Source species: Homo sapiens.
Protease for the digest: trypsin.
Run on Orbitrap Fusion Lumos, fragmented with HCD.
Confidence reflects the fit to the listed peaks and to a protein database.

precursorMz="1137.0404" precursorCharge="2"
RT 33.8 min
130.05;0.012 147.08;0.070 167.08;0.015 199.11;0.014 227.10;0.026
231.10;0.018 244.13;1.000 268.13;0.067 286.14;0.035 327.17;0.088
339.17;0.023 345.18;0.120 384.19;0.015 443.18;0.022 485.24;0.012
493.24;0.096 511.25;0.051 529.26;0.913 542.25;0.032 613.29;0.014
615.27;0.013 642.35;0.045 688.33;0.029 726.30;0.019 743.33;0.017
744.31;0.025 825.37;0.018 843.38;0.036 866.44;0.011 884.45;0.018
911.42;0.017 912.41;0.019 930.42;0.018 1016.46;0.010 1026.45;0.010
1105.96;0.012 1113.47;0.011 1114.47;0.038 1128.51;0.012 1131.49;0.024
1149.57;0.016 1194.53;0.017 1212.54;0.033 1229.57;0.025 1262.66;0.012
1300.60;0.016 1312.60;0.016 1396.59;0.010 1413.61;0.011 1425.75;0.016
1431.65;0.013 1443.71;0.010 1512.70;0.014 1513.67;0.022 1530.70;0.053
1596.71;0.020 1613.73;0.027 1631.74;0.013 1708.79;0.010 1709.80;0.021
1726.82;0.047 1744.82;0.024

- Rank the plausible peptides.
  TEAPESEVSNSVSNVTIPSTPQ [99%]

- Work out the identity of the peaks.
  147.08 [y1], 244.13 [y2], 345.18 [y3], 529.26 [y5], 642.35 [y6], 231.10 [b2], 615.27 [b6], 744.31 [b7], 843.38 [b8], 930.42 [b9], 1131.49 [b11], 1431.65 [b14], 1530.70 [b15], 1631.74 [b16], 1744.82 [b17], 130.05 [y1-17], 227.10 [y2-17], 327.17 [y3-18], 511.25 [y5-18], 726.30 [b7-18], 825.37 [b8-18], 912.41 [b9-18], 1026.45 [b10-18], 1113.47 [b11-18], 1114.47 [b11-17], 1212.54 [b12-18], 1413.61 [b14-18], 1512.70 [b15-18], 1513.67 [b15-17], 1613.73 [b16-18], 1726.82 [b17-18], 199.11 [internal TP], 268.13 [internal PST-18], 286.14 [internal PST], 443.18 [internal PESE], 542.25 [internal PESEV]

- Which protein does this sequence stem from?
  Histone-lysine N-methyltransferase SETD5 (SETD5, Q9C0A6), residues 560 to 581.

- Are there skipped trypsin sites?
  Zero.

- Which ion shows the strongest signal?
  m/z 244.13 represents y2, namely the last 2 residues (PQ), charge 1+.